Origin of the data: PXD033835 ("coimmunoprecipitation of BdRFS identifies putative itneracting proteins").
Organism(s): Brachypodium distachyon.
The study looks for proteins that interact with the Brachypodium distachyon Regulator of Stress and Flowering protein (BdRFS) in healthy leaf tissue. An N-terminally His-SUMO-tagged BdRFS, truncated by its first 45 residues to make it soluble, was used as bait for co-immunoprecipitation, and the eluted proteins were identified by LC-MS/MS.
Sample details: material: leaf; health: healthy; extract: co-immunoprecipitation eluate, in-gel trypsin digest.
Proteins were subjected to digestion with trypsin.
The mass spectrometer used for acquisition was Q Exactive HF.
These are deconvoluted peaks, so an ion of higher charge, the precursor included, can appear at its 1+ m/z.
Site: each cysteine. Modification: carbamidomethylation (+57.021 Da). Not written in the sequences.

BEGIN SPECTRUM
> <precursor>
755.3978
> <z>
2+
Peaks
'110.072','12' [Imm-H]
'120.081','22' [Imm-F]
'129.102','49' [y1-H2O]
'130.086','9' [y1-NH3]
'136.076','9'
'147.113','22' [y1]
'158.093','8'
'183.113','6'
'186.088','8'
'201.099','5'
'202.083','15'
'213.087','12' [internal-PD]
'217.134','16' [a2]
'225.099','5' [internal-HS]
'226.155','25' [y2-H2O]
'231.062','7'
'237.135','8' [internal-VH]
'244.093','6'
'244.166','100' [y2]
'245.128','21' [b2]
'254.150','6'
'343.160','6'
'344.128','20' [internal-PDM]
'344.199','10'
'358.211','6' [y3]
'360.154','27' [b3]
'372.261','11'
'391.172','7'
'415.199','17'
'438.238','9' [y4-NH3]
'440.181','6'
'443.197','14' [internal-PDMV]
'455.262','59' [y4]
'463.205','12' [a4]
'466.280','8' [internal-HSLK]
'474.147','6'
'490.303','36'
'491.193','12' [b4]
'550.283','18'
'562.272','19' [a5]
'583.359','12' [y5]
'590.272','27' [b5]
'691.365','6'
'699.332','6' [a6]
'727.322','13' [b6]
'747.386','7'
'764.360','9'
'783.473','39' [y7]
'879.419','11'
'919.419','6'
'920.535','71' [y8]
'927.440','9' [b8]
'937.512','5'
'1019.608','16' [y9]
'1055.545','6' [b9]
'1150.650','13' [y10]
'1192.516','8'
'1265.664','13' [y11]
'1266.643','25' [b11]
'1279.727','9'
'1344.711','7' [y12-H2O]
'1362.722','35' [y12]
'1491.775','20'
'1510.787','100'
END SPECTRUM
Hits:
- FPDMVHSLKPNPK (secure, 99%)
Modifications: none
Chemical formula: C69H108N18O18S
Calculated monoisotopic mass: 1508.7810 Da
Precursor mass error: +0.1 ppm
Intensity explained: 68%
Protein: Catalase (LOC100826491, I1HA44)
Protein positions: 151-163
Neutral mass: 1508.781 Da
Residues whose order the peaks leave open: S7-L8